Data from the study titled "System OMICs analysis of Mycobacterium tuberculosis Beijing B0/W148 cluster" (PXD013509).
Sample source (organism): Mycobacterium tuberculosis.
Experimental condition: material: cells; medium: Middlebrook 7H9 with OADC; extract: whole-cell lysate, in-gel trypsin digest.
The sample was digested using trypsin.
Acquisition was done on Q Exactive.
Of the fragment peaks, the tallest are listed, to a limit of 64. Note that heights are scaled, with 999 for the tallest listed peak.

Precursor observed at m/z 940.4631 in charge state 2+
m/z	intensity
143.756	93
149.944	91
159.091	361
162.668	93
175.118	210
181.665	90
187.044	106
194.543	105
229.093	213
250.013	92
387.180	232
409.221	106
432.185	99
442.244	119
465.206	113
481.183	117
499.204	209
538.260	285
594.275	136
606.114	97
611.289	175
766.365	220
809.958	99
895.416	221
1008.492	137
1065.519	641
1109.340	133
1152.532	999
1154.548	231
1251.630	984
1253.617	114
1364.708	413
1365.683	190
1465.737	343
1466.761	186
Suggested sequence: GGNWTIVSGLEIDEFSR (confidence 0.99)
Mods: none
Molecular formula: C83H126N22O28
Error: +0.2 ppm
Bonds covered: 12 of 16
Measured neutral mass: 1878.912 Da
Peaks accounted for:
- 159.091: immonium W
- 175.118: y1
- 229.093: b3
- 409.221: y3
- 538.260: y4
- 611.289: b6-H2O
- 766.365: y6
- 895.416: y7
- 1008.492: y8
- 1065.519: y9
- 1152.532: y10
- 1251.630: y11
- 1364.708: y12
- 1465.737: y13